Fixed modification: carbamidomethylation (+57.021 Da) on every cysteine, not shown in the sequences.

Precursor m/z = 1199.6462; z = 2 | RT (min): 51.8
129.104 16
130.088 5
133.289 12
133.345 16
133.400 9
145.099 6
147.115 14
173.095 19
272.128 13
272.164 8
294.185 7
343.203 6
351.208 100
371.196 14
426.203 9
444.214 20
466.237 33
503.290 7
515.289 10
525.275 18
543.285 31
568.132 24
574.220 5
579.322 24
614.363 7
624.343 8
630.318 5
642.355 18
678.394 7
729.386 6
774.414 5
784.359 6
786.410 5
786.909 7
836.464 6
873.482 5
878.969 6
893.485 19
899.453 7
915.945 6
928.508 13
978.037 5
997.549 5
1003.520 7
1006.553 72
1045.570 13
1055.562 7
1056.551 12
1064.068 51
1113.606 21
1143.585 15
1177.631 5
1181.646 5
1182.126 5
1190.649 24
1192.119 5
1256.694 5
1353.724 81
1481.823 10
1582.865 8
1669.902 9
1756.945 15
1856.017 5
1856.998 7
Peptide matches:
1) TAVN(+0.98)GVVSSTKPLSYGGTVIDGFK (0.99)
Mods: deamidation on N4
Chemical formula: C107H172N26O36
Monoisotopic mass: 2397.2428 Da
Precursor error: +14.6 ppm
Matched intensity: 84%
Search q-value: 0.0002
Precursor neutral mass: 2397.278 Da
Residues whose order the peaks leave open: T1-A2, P12-L13, G17-T18
Peak labels:
129.104 16 y1-H2O
130.088 5 y1-NH3
133.289 12 ?
133.345 16 ?
133.400 9 ?
145.099 6 a2
147.115 14 y1
173.095 19 b2
272.128 13 internal VN(+0.98)G
272.164 8 b3
294.185 7 y2
343.203 6 internal GVVS
351.208 100 y3
371.196 14 internal VN(+0.98)GV
426.203 9 b5-H2O
444.214 20 b5
466.237 33 y4
503.290 7 ?
515.289 10 a6
525.275 18 b6-H2O
543.285 31 b6
568.132 24 ?
574.220 5 ?
579.322 24 y5
614.363 7 a7
624.343 8 b7-H2O
630.318 5 ?
642.355 18 b7
678.394 7 y6
729.386 6 b8
774.414 5 ?
784.359 6 ?
786.410 5 ?
786.909 7 ?
836.464 6 y8
873.482 5 ?
878.969 6 y17²⁺
893.485 19 y9
899.453 7 b10-H2O
915.945 6 ?
928.508 13 y18²⁺
978.037 5 y19²⁺
997.549 5 y20-H2O²⁺
1003.520 7 ?
1006.553 72 y20²⁺
1045.570 13 b11
1055.562 7 y21-NH3²⁺
1056.551 12 y10
1064.068 51 y21²⁺
1113.606 21 y22²⁺
1143.585 15 y11
1177.631 5 ?
1181.646 5 ?
1182.126 5 ?
1190.649 24 parent-H2O²⁺
1192.119 5 ?
1256.694 5 ?
1353.724 81 y13
1481.823 10 y14
1582.865 8 y15
1669.902 9 y16
1756.945 15 y17
1856.017 5 y18
1856.998 7 ?

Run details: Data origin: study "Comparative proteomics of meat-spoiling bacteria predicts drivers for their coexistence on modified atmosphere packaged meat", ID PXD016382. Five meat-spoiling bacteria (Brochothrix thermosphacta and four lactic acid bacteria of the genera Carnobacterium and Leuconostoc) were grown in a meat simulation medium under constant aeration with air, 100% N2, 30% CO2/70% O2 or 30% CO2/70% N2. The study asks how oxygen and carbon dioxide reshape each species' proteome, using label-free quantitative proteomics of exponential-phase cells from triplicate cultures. Experimental condition: material: bacterial cells; medium: meat simulation medium; time: exponential growth phase. Enzymatic digestion was performed using trypsin. Spectra were acquired by HCD fragmentation; the instrument was Q Exactive HF-X.